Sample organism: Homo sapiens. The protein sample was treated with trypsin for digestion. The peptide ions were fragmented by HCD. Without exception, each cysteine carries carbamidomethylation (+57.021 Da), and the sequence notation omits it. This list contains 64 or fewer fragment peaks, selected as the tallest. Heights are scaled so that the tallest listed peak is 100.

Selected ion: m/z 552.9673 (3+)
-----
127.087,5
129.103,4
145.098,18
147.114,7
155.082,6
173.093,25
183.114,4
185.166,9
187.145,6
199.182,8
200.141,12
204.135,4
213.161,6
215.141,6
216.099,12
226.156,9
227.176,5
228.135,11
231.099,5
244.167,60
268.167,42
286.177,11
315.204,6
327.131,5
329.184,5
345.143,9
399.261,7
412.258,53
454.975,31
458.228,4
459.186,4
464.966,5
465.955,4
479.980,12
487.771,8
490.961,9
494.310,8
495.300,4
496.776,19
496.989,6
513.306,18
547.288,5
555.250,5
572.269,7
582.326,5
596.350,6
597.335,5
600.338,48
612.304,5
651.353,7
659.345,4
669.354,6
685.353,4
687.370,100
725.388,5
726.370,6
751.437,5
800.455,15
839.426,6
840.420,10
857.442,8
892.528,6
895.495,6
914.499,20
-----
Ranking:
1) ATILNTENLSSTPAPK (99%)
Modified residues: none
Formula: C71H121N19O26
Mass error: +4.3 ppm
Matched intensity: 76%
Bond coverage: 12 of 15
From protein: DNA cross-link repair 1A protein (DCLRE1A, Q6PJP8)
Species: Homo sapiens
Neutral mass: 1655.880 Da
Fragment ions:
mz,ion
129.103,y1-H2O
145.098,a2
147.114,y1
155.082,b2-H2O
173.093,b2
187.145,int. TI-CO
199.182,int. IL-CO
200.141,int. LN-CO
215.141,int. TI
216.099,int. NT
226.156,y2-H2O
227.176,int. IL
228.135,int. LN
231.099,int. TE
244.167,y2
268.167,b3-H2O
286.177,b3
315.204,y3
327.131,int. NTE-H2O
329.184,int. LNT
345.143,int. NTE
399.261,b4
412.258,y4
458.228,int. LNTE
459.186,int. NTEN
495.300,b5-H2O
513.306,b5
547.288,prec-NH3 3+
582.326,y6-H2O
600.338,y6
669.354,y7-H2O
687.370,y7
725.388,b7-H2O
726.370,b7-NH3
800.455,y8
839.426,b8-H2O
840.420,b8-NH3
857.442,b8
914.499,y9